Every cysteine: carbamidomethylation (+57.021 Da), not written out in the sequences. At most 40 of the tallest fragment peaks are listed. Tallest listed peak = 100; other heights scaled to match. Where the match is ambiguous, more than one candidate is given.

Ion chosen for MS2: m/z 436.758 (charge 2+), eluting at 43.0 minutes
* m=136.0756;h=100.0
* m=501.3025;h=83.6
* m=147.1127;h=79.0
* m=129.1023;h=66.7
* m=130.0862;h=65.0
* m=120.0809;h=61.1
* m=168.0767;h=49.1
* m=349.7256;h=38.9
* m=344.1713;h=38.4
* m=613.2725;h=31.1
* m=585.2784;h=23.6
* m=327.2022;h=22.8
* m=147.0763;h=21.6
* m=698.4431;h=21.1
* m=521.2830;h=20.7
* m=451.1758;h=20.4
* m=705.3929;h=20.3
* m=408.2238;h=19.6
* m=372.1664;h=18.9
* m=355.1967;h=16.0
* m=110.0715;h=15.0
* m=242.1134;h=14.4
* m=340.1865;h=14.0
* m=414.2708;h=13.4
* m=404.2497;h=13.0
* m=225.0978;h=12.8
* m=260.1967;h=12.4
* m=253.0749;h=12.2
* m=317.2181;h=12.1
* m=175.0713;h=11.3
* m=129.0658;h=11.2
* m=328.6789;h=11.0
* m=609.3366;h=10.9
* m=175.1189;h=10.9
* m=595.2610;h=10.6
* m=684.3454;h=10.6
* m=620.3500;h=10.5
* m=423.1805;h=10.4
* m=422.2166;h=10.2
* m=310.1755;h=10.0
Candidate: SSPELVLK - 0.90
Modifications: none
Elemental formula: C39H69N9O13
Calculated monoisotopic mass: 871.5015 Da
Intensity explained: 31%
From protein: Isoleucine--tRNA ligase, cytoplasmic (A0A0F7SKY3)
Residues: 994-1001
Stretches of unproven order: P3-V6
Peak labels: {"y1-H2O": 129.10, "y1-NH3": 130.09, "a2": 147.08, "y1": 147.11, "b2": 175.07, "y2": 260.20, "internal PEL": 340.19, "y6 2+": 349.73, "y6": 698.44}

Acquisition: The sample is from Phaffia rhodozyma. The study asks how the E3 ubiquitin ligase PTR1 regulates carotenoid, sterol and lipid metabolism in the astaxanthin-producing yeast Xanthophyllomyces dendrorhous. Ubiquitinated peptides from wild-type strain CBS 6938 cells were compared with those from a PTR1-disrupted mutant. Sample conditions: strain: CBS 6938; genotype: wild type; material: cells; time: 12 h culture; extract: K-ε-GG ubiquitin remnant peptide enrichment. Protease: trypsin. The instrument in this experiment was Q Exactive HF-X; ions were fragmented by HCD.